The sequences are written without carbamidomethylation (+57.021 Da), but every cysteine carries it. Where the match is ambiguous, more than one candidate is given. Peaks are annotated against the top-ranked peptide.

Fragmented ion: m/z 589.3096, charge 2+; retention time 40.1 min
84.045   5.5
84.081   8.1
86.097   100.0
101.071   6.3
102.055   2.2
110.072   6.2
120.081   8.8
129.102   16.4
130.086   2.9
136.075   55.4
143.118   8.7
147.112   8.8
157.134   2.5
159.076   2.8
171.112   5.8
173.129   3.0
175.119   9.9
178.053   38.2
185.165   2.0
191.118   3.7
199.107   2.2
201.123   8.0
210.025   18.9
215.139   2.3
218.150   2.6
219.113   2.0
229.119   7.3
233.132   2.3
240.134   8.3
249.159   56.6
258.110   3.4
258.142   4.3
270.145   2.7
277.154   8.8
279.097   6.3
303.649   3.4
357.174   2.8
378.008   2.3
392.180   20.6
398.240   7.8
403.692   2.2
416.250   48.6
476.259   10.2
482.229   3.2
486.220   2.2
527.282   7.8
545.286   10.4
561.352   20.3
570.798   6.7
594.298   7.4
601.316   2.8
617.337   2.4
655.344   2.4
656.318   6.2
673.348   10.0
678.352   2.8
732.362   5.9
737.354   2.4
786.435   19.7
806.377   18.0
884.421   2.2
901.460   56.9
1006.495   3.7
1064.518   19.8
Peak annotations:
84.05  imm(E-18)
84.08  imm(K-17)
86.10  imm(L/I)
101.07  imm(Q)
102.06  imm(E)
129.10  y_1-18
130.09  y_1-17
136.08  imm(Y)
147.11  y_1
171.11  internal PT-28
199.11  internal PT
201.12  y_2-17
218.15  y_2
229.12  internal DL
249.16  a_2
258.11  internal QE
270.15  internal PTA
277.15  b_2
279.10  internal YD
357.17  internal DLQ
392.18  b_3
398.24  y_4-18
416.25  y_4
486.22  internal DLQE
527.28  y_5-18
545.29  y_5
655.34  y_6-18
656.32  y_6-17
673.35  y_6
786.44  y_7
901.46  y_8
1064.52  y_9
Candidates, best first:
1. IYDLQEPTAK, 99%
Modifications: none
Formula: C53H84N12O18
Error: +1.7 ppm
Share of listed intensity explained: 70%
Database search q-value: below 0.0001
Protein: Tryptophan--tRNA ligase (trpS, A0A9R0NRK9)
Protein positions: 196-205
Species: Amycolatopsis mediterranei
Neutral mass: 1176.605 Da

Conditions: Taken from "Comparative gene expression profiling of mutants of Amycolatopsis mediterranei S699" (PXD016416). The sample originates from Amycolatopsis mediterranei S699. Conditions of this sample: material: cells. Peptides were produced with trypsin as the protease. The spectra were recorded on Q Exactive.